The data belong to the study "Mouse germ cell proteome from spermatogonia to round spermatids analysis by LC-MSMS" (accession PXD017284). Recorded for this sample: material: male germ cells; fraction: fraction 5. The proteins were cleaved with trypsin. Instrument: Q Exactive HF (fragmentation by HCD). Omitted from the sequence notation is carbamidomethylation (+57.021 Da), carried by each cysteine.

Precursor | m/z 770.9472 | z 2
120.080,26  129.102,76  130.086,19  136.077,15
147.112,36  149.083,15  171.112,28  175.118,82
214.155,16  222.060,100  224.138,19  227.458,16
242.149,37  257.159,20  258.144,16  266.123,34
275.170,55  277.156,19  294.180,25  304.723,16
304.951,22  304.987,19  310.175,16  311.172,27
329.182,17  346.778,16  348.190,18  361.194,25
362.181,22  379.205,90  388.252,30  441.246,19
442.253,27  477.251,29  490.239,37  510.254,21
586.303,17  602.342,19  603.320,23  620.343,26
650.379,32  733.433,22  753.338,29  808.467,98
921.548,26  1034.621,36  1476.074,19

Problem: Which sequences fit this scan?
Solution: QLHQLLPSHVLQK
Posterior probability: 99%

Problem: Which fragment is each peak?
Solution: 808.467: y(7); 379.205: b(3); 129.102: y(1)-H2O; 275.170: y(2); 242.149: b(2); 490.239: b(4)-NH3; 1034.621: y(9); 147.112: y(1); 266.123: internal HQ; 650.379: y(11)(2+); 388.252: y(3); 620.343: b(5); 921.548: y(8); 361.194: b(3)-H2O; 603.320: b(5)-NH3; 733.433: b(6); 362.181: b(3)-NH3; 257.159: y(2)-H2O; 130.086: y(1)-NH3; 224.138: b(2)-H2O; 602.342: b(5)-H2O; 258.144: y(2)-NH3; 214.155: a(2)

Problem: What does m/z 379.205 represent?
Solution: Identity of m/z 379.205: b(3) - the first 3 residues (QLH), charge 1+.

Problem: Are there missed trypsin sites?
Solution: None present.

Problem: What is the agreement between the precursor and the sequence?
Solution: The calculated m/z is 770.9515, so the error is -5.6 ppm.